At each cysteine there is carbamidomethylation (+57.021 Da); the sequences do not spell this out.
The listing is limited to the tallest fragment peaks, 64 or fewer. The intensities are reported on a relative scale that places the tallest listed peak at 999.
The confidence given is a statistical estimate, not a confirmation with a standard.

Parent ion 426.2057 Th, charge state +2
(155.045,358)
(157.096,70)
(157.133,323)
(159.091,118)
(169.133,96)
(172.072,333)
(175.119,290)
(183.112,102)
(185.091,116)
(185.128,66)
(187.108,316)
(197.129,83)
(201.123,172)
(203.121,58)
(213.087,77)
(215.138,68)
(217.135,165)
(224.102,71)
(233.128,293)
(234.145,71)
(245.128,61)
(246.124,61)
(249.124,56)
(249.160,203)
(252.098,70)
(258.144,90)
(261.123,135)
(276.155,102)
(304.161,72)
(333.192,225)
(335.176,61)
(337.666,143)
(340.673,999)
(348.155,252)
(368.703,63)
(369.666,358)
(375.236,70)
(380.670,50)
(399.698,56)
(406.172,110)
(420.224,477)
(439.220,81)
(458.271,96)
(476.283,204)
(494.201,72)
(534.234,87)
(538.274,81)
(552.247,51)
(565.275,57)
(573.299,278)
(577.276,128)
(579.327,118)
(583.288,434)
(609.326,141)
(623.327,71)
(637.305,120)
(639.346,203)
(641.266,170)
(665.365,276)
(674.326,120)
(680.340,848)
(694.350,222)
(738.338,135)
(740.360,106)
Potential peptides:
1) IPFM[Oxidation]GDR (strong)
Mods: oxidation on M4
Chemical formula: C37H58N10O11S
Error: -4.5 ppm
Bond coverage: 4 of 6
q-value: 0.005
Source protein: Beta lactamase (cphA2, O67103)
Position in protein: 205-211
Measured neutral mass: 850.397 Da
Annotation:
369.666	y6^2
175.119	y1
641.266	y5
337.666	y6-64^2
577.276	y5-64
674.326	y6-64
494.201	y4

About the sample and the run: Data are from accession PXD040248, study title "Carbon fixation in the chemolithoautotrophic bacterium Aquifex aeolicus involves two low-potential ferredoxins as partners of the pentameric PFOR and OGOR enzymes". The sample is from Aquifex aeolicus. The sample: strain: VF5; material: cells; medium: SME mineral medium with thiosulfate under H2/CO2; time: late exponential phase; extract: total protein extract (5% SDS), S-Trap digestion. Proteins were cut into peptides with trypsin. Acquisition details: instrument Q Exactive, fragmentation HCD.